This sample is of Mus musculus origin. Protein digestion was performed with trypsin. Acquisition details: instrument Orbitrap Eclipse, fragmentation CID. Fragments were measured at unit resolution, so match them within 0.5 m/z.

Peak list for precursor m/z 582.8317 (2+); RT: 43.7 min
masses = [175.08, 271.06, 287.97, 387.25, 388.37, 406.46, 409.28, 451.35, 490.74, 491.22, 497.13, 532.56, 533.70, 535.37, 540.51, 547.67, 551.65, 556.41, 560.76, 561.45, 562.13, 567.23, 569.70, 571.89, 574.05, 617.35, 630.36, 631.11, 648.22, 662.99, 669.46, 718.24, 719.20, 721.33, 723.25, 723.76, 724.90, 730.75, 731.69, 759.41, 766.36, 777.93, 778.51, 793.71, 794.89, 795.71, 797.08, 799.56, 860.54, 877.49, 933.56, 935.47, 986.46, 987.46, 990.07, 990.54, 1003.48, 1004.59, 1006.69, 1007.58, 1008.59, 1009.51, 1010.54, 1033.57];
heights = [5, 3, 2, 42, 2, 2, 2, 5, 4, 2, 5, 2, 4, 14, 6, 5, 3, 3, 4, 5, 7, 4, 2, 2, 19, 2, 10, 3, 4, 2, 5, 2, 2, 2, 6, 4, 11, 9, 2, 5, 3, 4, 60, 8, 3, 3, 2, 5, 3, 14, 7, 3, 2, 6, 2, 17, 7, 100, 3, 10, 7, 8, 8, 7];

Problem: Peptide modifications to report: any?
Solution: Yes, it carries a TMTpro tag on the N-terminus.

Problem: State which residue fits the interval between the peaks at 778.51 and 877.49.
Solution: Observed 98.98, residue mass 99.07, matched to valine (V).

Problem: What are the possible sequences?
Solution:
  (tmtpro)-TEQDVLR	99%

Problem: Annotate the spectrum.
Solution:
- y1, 175.08
- y3, 387.25
- y5, 630.36
- y6, 759.41
- b2, 535.37
- b4, 778.51
- b5, 877.49
- b6, 990.54
- b5-NH3, 860.54
- parent-H2O++, 574.05
- y3 isotope, 388.37

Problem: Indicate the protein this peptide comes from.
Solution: Guanine nucleotide-binding protein G(t) subunit alpha-1 (Gnat1, P20612), residues 166 to 172.